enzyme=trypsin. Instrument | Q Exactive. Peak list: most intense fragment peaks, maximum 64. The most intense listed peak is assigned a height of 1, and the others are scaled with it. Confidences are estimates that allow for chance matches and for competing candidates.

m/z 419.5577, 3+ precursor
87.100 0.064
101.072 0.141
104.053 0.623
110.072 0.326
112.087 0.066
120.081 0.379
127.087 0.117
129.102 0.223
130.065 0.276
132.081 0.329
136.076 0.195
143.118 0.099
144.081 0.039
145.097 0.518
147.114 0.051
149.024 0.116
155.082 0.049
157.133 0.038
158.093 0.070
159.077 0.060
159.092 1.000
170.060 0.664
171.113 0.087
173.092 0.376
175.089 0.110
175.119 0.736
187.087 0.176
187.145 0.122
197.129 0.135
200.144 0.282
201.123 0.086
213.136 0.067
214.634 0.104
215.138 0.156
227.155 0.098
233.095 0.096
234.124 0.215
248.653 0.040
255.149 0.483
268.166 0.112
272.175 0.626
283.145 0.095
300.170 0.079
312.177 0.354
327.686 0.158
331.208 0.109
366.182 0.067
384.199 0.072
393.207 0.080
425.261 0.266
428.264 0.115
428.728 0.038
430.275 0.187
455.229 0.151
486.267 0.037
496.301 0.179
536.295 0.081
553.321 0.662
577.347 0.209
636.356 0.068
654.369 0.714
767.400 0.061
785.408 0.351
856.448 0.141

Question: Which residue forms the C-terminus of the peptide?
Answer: That is arginine (R).

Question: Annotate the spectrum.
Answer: 175.119 y1 +R; 312.177 y2 +H; 425.261 y3 +L; 213.136 y3++; 496.301 y4 +A; 248.653 y4++; 553.321 y5 +G; 654.369 y6 +T; 327.686 y6++; 785.408 y7 +M; 393.207 y7++; 856.448 y8 +A; 428.728 y8++; 300.170 b2 +WL; 158.093 y1-NH3; 536.295 y5-NH3; 636.356 y6-H2O; 767.400 y7-H2O; 384.199 y7-H2O++; 272.175 a2; 145.097 internal TA-CO; 155.082 internal TA-H2O; 159.077 internal TG; 173.092 internal TA; 187.145 internal LT-CO; 197.129 internal LT-H2O; 215.138 internal LT; 233.095 internal MT; 104.053 Imm-M; 110.072 Imm-H; 112.087 Imm-R-NH3; 159.092 Imm-W

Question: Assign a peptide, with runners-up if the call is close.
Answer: WLTAMTGALHR, 99%

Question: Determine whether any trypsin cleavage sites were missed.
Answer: No missed cleavages.